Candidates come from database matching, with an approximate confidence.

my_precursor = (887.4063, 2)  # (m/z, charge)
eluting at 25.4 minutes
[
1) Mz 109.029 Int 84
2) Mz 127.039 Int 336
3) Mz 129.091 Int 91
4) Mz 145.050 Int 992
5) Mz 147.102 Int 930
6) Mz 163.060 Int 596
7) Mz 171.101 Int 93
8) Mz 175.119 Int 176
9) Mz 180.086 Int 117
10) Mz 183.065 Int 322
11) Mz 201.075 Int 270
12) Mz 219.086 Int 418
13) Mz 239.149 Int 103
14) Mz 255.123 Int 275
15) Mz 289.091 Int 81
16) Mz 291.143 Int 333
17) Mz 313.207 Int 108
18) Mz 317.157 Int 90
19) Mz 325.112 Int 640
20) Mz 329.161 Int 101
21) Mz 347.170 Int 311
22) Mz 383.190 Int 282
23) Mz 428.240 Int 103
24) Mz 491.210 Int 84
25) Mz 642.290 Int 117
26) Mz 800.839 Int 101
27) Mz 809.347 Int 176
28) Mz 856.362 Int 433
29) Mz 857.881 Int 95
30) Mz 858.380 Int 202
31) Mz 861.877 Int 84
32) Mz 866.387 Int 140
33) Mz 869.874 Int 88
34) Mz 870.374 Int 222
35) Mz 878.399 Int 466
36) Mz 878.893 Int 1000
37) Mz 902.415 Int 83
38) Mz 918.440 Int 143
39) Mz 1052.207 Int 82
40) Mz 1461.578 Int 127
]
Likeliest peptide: RRDEFVDYC[Carbamidomethyl]EASAR, probability 0.90
Elemental formula: C73H112N24O26S | Theoretical neutral mass: 1772.7900 Da | Share of listed intensity explained: 28% | Cleavages seen: 5 of 13 | Protein: Uncharacterized protein (CHLRE_12g498200v5, A8JGK2) | Residues: 131-144 | Taxon: Chlamydomonas reinhardtii | Neutral mass: 1772.798 Da | Order not shown by the fragments: E4-D7, Y8-A13
Marked peaks:
y1: 175.119
y7: 856.362
y12: 1461.578
y13++: 809.347
b2: 313.207
b3: 428.240
b7: 918.440
y13-NH3++: 800.839
precursor-H2O++: 878.399
precursor-NH3++: 878.893
int. DEFV: 491.210

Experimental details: Species sampled: Chlamydomonas reinhardtii. Conditions of this sample: strain: 21gr (CC-1690, mt+); genotype: wild type; material: cilia. The proteins had been digested by trypsin. The spectra come from Q Exactive HF, and fragmentation was by HCD.